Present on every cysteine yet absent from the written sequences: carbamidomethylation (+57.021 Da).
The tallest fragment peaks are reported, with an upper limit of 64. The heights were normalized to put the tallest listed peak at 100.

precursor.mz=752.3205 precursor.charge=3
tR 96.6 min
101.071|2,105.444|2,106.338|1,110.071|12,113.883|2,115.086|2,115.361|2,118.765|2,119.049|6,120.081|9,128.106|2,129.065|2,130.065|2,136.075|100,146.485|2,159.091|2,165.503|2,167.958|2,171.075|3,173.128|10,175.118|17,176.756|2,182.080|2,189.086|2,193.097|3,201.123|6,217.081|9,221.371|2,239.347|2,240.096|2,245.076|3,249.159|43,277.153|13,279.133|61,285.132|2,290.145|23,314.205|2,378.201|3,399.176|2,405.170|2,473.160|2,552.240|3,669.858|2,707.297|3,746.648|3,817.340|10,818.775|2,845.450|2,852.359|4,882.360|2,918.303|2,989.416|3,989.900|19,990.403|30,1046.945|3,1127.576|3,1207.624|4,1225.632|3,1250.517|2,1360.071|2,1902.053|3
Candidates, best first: {"YLTDEGYYNFHNWFDDR": "confident, 99%"}
Error: +0.2 ppm; Intensity explained: 68%; Bonds covered: 11 of 16
Fragment matches: 110.071 (immonium H), 120.081 (immonium F), 136.075 (immonium Y), 159.091 (immonium W), 175.118 (y1), 189.086 (internal-TD-CO), 217.081 (internal-TD), 245.076 (internal-DE), 249.159 (a2), 277.153 (b2), 285.132 (internal-FH), 290.145 (y2), 378.201 (b3), 399.176 (internal-NFH), 405.170 (y3), 552.240 (y4), 707.297 (y10^2), 746.648 (precursor-NH3^3), 817.340 (y12^2), 852.359 (y6), 989.416 (y7), 989.900 (y15^2), 990.403 (y15^2 M+1), 1250.517 (y9)

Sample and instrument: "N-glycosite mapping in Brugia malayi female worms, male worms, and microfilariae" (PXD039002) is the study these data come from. Taxon: Brugia malayi. Sample conditions: material: whole worms; time: adult female; treatment: PNGase F deglycosylation in 18O water; extract: total tryptic peptides (no enrichment). Proteins were subjected to digestion with trypsin. Measured on Q Exactive (HCD).